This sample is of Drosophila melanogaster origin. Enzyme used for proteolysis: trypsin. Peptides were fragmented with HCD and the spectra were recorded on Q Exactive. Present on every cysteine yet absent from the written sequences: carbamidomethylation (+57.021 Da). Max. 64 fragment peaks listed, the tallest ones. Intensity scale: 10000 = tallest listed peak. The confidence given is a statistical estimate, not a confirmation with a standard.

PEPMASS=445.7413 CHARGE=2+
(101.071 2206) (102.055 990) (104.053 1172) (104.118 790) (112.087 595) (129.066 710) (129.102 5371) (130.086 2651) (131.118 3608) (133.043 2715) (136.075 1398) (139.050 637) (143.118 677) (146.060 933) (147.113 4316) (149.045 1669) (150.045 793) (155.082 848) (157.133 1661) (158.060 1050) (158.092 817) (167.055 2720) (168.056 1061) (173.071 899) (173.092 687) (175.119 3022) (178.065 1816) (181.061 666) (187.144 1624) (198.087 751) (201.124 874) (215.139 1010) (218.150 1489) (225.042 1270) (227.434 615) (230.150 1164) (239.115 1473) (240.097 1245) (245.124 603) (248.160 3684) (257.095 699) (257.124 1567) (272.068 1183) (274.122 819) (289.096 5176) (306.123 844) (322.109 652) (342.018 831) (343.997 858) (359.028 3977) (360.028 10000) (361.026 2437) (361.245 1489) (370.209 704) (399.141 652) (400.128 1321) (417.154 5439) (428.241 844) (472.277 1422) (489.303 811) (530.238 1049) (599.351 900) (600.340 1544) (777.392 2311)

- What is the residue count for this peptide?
  7 residues in total.

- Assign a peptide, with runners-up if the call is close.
  ICQQITK (firm)

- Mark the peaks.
  * 101.071 = imm(Q)
* 129.102 = y1-H2O
* 130.086 = y1-NH3
* 133.043 = imm(C(cam))
* 147.113 = y1
* 230.150 = y2-H2O
* 248.160 = y2
* 274.122 = b2
* 361.245 = y3
* 370.209 = QQI internal
* 417.154 = CQQ internal
* 472.277 = y4-NH3
* 489.303 = y4
* 530.238 = b4
* 599.351 = y5-H2O
* 600.340 = y5-NH3
* 777.392 = y6

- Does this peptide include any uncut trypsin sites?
  Zero missed sites.